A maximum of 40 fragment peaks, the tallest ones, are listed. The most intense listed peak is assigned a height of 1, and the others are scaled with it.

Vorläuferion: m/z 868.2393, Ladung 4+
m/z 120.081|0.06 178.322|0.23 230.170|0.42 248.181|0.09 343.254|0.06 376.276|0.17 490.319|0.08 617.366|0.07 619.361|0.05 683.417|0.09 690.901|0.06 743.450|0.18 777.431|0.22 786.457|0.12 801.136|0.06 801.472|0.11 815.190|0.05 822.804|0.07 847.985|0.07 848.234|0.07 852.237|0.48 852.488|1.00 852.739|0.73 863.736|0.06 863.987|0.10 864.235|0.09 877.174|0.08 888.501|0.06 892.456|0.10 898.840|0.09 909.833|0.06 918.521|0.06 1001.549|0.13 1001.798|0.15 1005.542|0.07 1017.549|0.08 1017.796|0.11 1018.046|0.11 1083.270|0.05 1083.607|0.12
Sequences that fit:
- [+229.1629]-LSVVDQEK[+229.1629]VDK[+229.1629]FM[+15.9949]IELDGTENK[+229.1629] (0.90)
Monoisotopic mass: 3468.9197 Da
Error: +2.4 ppm
Precursor neutral mass: 3468.928 Da
Assigned peaks: imm(F) 120.081 | intact tag 230.170 | b1 343.254 | y1 376.276 | y2 490.319 | y3 619.361 | b5 743.450 | y5 777.431 | b10^2+ 786.457 | parent-CH4SO^4+ 852.237 | parent-CH4SO^4+ isotope 852.488 | parent-CH4SO^4+ 2nd isotope 852.739 | parent-H2O^4+ 863.736 | parent-NH3^4+ 863.987 | parent-NH3^4+ isotope 864.235 | y6 892.456 | y17^3+ 909.833 | y7 1005.542

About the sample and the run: Sample species: Mus musculus. Sample details: strain: C57BL/6J; material: quadriceps muscle; extract: TiO2 phosphopeptide enrichment (acetyl-lysine flow-through); sex: male; mixed groups: young, aged, aged + Corylin, pooled reference. Cleavage enzyme: trypsin. Instrument = Orbitrap Fusion Lumos.